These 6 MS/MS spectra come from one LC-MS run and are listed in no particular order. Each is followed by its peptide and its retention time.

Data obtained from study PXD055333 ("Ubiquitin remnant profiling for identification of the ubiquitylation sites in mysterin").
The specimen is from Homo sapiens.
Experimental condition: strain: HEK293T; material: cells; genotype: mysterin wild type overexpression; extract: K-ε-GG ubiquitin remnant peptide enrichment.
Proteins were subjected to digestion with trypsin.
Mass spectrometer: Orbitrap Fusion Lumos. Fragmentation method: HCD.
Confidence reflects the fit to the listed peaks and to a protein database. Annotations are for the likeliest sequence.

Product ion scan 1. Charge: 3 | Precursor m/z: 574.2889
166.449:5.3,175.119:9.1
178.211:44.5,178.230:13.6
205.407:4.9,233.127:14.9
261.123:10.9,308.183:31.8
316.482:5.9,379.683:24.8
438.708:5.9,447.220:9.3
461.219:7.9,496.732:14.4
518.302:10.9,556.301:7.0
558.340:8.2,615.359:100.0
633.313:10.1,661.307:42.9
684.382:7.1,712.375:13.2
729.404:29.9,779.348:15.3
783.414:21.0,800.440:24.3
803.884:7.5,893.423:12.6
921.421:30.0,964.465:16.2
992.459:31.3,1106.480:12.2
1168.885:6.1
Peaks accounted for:
- y1, 175.119
- internal-PY-CO, 233.127
- internal-PY, 261.123
- y4++, 308.183
- b7++, 379.683
- b8++, 461.219
- b9++, 496.732
- y3, 518.302
- y4, 615.359
- a6, 633.313
- b6, 661.307
- y5-NH3, 712.375
- y5, 729.404
- y6-NH3, 783.414
- y6, 800.440
- a8, 893.423
- b8, 921.421
- a9, 964.465
- b9, 992.459
Leading candidate: GGNRFEPYANPTK[GG]R, probability 99%
Elution time: 42.6 minutes

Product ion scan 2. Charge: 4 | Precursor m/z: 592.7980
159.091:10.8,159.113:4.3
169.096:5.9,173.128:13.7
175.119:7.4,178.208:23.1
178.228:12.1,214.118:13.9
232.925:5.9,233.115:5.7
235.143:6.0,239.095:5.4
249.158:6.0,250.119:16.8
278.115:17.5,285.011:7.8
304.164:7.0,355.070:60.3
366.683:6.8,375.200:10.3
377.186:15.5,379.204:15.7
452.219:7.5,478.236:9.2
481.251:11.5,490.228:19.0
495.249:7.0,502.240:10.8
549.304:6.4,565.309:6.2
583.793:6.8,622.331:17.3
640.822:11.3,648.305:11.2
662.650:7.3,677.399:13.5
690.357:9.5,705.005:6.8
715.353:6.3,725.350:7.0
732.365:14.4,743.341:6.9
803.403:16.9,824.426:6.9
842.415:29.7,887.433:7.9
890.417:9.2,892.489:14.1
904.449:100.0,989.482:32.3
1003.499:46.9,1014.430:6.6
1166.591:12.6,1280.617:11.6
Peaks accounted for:
- y1, 175.119
- internal-VN, 214.118
- internal-NY-CO, 250.119
- internal-NY, 278.115
- y2, 304.164
- y5++, 366.683
- y3, 375.200
- b5, 452.219
- y4, 490.228
- b10++, 495.249
- b6, 565.309
- y9++, 583.793
- b7, 622.331
- y10++, 640.822
- y11++, 690.357
- y5, 732.365
- y6, 803.403
- b9, 842.415
- y7-NH3, 887.433
- y7, 904.449
- b10, 989.482
- y8, 1003.499
- y9, 1166.591
- y10, 1280.617
Leading candidate: VAGHSLGYGFVNYVTAK[GG]DAER, probability 99%
Elution time: 66.9 minutes

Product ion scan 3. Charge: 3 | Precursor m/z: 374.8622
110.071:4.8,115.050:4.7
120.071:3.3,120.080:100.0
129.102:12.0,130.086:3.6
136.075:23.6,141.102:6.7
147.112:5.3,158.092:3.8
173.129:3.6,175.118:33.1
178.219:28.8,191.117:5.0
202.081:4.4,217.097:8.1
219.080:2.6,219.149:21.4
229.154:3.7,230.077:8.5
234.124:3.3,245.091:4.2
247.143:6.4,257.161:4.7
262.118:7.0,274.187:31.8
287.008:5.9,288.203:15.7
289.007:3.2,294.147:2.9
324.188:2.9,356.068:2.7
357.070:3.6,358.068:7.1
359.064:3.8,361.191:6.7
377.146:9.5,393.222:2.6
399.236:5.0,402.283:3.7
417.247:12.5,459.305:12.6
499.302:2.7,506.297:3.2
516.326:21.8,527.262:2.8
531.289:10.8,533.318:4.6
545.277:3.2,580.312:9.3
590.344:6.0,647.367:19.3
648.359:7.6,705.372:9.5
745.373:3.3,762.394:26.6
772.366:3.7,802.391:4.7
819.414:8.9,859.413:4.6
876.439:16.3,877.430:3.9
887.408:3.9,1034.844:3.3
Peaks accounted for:
- Imm-F, 120.080
- y1-NH3, 158.092
- y1, 175.118
- internal-ND-CO, 202.081
- a2, 219.149
- internal-ND, 230.077
- internal-FN-CO, 234.124
- b2, 247.143
- y2-NH3, 257.161
- internal-FN, 262.118
- y2, 274.187
- y4++, 324.188
- b3, 361.191
- internal-FND, 377.146
- y3-NH3, 499.302
- y3, 516.326
- y4, 647.367
- y5-NH3, 745.373
- y5, 762.394
- y6-NH3, 859.413
- y6, 876.439
Leading candidate: VFNDMK[GG]VR, probability 99%
Elution time: 43.9 minutes

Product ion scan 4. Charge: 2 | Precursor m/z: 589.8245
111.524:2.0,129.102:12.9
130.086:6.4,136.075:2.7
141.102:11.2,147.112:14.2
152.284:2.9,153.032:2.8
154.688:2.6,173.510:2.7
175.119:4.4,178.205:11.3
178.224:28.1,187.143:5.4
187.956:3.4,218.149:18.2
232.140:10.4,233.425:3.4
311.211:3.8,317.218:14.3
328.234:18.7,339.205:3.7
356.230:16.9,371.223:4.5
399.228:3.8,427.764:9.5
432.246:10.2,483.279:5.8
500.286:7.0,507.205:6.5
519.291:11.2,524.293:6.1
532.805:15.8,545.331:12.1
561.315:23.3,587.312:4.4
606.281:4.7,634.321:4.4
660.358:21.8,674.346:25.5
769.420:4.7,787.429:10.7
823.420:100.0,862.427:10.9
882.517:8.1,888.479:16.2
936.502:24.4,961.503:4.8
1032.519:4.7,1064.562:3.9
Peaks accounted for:
- y1-H2O, 129.102
- y1-NH3, 130.086
- Imm-Y, 136.075
- y1, 147.112
- y2, 218.149
- y3, 317.218
- a2, 328.234
- b2-NH3, 339.205
- b2, 356.230
- y4, 432.246
- internal-YDID, 507.205
- b3, 519.291
- y5, 545.331
- b4, 634.321
- y6, 660.358
- y7, 823.420
- b6, 862.427
- y8, 936.502
- b7, 961.503
- b8, 1032.519
Leading candidate: K[GG]LYDIDVAK, probability 99%
Elution time: 52.3 minutes

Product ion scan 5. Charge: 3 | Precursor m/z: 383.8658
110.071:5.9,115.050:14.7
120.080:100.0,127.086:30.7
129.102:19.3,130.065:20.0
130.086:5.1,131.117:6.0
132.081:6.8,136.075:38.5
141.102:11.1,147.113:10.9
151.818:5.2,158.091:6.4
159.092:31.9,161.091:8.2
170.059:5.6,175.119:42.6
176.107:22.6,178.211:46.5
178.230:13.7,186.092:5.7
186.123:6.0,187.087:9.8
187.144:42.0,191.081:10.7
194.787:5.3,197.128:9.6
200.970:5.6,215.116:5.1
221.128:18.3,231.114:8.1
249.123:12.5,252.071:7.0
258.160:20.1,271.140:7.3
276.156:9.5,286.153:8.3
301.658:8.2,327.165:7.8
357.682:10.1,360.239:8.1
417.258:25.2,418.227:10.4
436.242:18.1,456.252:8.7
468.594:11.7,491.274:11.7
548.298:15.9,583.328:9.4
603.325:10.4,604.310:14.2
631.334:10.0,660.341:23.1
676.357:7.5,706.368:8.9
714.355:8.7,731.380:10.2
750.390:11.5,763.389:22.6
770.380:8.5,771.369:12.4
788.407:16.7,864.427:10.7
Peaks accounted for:
- y1-NH3, 158.091
- Imm-W, 159.092
- y1, 175.119
- a2, 258.160
- b2, 286.153
- y2, 417.258
- y3, 548.298
- y4, 676.357
- y5, 763.389
Leading candidate: VWTSQMK[GG]R, probability 99%
Elution time: 38.8 minutes

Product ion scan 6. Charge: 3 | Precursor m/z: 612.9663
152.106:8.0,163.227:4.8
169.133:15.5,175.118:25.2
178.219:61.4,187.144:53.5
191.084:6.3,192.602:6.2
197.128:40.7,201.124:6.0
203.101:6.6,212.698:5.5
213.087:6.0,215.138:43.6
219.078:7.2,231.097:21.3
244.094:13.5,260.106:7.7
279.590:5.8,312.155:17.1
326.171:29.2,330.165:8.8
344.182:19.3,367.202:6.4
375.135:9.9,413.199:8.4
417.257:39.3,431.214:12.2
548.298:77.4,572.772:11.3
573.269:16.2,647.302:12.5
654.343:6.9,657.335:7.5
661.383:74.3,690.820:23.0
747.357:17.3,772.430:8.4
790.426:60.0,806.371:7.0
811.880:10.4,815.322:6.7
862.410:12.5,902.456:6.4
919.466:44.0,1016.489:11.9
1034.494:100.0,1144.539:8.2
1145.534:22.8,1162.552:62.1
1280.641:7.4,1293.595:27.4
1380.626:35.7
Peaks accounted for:
- y1, 175.118
- a2, 187.144
- internal-SM-CO, 191.084
- b2-H2O, 197.128
- internal-LS, 201.124
- internal-TE-CO, 203.101
- internal-TE-H2O, 213.087
- b2, 215.138
- internal-SM, 219.078
- internal-TE, 231.097
- internal-QD, 244.094
- internal-MQ, 260.106
- internal-ELS-H2O, 312.155
- b3-H2O, 326.171
- internal-ELS, 330.165
- b3, 344.182
- internal-MQD, 375.135
- y2, 417.257
- internal-TELS, 431.214
- y3, 548.298
- y8-H2O++, 572.772
- y8-NH3++, 573.269
- y9++, 647.302
- b6-H2O, 657.335
- y4, 661.383
- y10++, 690.820
- y11++, 747.357
- y5, 790.426
- y12++, 811.880
- y13++, 862.410
- y6, 919.466
- y7-H2O, 1016.489
- y7, 1034.494
- y8-H2O, 1144.539
- y8-NH3, 1145.534
- y8, 1162.552
- y9, 1293.595
- y10, 1380.626
Leading candidate: LTELSMQDEELMK[GG]R, probability 99%
Elution time: 63.4 minutes